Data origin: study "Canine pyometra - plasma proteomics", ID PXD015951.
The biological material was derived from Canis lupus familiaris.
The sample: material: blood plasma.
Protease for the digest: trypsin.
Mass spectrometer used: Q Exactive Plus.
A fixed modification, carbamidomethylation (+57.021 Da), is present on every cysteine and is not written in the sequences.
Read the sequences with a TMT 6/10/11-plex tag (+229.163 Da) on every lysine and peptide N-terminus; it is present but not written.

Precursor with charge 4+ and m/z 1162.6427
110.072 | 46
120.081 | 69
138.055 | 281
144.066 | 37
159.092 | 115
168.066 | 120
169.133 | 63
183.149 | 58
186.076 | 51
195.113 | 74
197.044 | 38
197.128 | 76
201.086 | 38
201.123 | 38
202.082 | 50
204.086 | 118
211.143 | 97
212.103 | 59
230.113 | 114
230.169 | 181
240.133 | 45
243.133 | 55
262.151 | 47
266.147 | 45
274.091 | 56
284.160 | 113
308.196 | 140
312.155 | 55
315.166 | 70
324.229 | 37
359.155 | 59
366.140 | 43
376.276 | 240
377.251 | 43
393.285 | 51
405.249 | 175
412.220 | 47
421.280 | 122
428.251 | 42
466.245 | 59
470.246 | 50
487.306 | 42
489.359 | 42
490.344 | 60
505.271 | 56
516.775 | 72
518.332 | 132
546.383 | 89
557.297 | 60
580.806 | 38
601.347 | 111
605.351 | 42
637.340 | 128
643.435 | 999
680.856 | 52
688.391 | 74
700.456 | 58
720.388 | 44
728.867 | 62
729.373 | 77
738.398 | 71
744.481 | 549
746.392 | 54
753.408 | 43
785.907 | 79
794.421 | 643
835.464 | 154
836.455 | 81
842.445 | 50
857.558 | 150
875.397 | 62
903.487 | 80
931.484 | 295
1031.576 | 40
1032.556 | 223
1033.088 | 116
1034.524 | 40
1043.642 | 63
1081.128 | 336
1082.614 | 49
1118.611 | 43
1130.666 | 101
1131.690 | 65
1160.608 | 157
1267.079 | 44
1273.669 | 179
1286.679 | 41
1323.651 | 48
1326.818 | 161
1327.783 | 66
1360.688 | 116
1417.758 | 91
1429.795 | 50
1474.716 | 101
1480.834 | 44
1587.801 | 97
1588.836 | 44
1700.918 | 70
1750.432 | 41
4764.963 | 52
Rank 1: SGLNSGWTQLSNLLEVTGAESLPPPLLSTEPVSWITPGLK, probability 90%
Elemental formula: C206[13C]8H342N48[15N]2O64 | Calculated mass: 4646.5253 Da | Precursor error: +3.5 ppm | Backbone bonds with an ion: 18 of 39 | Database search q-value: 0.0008 | Taxon: Canis lupus | Residues whose order the peaks leave open: S1-L3, G6-W7, T8-Q9, N12-L14, E15-L22, P23-E30, P31-V32
Fragment ions: 159.092 imm(W) | 212.103 internal-TGA-H2O | 230.113 internal-TGA | 230.169 intact tag | 284.160 internal-PVS | 308.196 internal-LPP | 315.166 internal-LNS | 324.229 internal-PLL | 359.155 internal-TGAE | 376.276 y1 | 405.249 internal-LPPP | 421.280 internal-PPLL | 428.251 internal-LSNL | 487.306 b3 | 489.359 y2 | 518.332 internal-PPPLL | 546.383 y3 | 601.347 b4 | 643.435 y4 | 688.391 b5 | 744.481 y5 | 857.558 y6 | 903.487 a7 | 931.484 b7 | 1043.642 y7 | 1081.128 y18^2+ | 1130.666 y8 | 1160.608 b9 | 1273.669 b10 | 1326.818 y10 | 1360.688 b11 | 1700.918 b14